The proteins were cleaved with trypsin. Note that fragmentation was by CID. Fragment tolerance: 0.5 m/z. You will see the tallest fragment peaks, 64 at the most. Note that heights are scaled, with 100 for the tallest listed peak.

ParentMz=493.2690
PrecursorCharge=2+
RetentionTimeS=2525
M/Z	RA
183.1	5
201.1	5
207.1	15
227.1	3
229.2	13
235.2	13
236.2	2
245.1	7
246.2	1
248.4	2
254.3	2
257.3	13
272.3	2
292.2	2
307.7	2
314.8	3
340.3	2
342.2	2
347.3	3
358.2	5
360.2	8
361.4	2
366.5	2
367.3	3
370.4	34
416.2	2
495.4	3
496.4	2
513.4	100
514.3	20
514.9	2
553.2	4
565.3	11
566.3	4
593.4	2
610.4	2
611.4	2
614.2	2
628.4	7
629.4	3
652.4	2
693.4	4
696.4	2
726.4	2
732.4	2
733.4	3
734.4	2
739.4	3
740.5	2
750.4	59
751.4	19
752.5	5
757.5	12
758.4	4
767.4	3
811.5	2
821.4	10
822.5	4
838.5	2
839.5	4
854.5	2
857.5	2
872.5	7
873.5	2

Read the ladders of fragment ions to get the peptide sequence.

The neutral mass is 984.523 Da for the 2+ precursor at m/z 493.2690.

y ladder from the C-terminus, baseline water + proton = 19.018:
y 513.4: +494.4 = a gap that this step does not resolve
y 628.4: +115.0 = D
y 757.5: +129.1 = E
y 872.5: +115.0 = D
Subtract the last y ion from the whole peptide (MH+): 113.0 = L/I

b series read N-terminus first; origin at a proton (1.007):
b2 229.2: +228.2 = a gap that may be D + L/I, or E + V, or M + P, or N + N (this step gives no order)
b3 358.2: +129.0 = E
b 726.4: +368.2 = a gap that this step does not resolve
b 839.5: +113.1 = L/I
From: last b ion; to: whole peptide (MH+ - H2O); difference: 128.0 = K/Q

b 726.4 plus y 513.4 differs from the neutral mass plus two protons by 253.3 = a gap that may be P + R (this step gives no order)

The steps fix LDED[253.3]L(K/Q), where a mass stands for residues that they leave open. I and L are not distinguished.

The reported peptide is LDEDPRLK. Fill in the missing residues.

PR weighs 253.154, for the gap of 253.3.
Its calculated mass is 984.524 Da, and the precursor gives 984.523.

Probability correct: 99%
Fragment annotation: 201.1 = a2, 229.2 = b2, 257.3 = y4²⁺, 314.8 = y5²⁺, 358.2 = b3, 370.4 = y6-H2O²⁺, 495.4 = y4-H2O, 513.4 = y4, 514.3 = y4 13C, 628.4 = y5, 629.4 = y5 13C, 726.4 = b6, 739.4 = y6-H2O, 757.5 = y6, 758.4 = y6 13C, 821.4 = b7-H2O, 839.5 = b7, 872.5 = y7, 873.5 = y7 13C